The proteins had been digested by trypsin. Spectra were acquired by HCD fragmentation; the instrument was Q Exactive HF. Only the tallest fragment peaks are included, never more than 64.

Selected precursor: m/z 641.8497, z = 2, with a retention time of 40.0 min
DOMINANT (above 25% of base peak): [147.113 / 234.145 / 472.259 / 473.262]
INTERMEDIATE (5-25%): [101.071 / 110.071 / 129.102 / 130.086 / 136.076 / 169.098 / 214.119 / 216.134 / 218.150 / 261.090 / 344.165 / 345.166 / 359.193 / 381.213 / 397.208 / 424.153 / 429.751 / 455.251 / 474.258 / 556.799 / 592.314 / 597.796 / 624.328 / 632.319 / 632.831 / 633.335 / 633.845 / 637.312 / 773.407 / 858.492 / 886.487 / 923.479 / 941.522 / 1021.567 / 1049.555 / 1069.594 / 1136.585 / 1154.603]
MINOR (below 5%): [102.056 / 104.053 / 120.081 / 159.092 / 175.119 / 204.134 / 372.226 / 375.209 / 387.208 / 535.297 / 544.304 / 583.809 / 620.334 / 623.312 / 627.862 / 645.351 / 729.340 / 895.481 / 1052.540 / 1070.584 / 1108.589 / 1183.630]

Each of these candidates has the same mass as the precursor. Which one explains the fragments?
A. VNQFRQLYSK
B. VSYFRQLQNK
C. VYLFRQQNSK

Option A, VNQFRQLYSK. Ion types: b and y; matched: 14 for A, 4 for B and 6 for C.

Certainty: 99%
Assignments: {"101.071": "Q immonium", "120.081": "F immonium", "129.102": "y1-H2O", "130.086": "y1-NH3", "136.076": "Y immonium", "147.113": "y1", "214.119": "b2", "216.134": "y2-H2O", "234.145": "y2", "387.208": "b6²⁺", "397.208": "y3", "535.297": "y8²⁺", "583.809": "y9-NH3²⁺", "592.314": "y9²⁺", "620.334": "y5-H2O", "633.335": "p-NH3²⁺", "645.351": "b5", "773.407": "b6", "858.492": "a7", "886.487": "b7", "941.522": "y7", "1049.555": "b8", "1108.589": "a9", "1136.585": "b9", "1183.630": "y9"}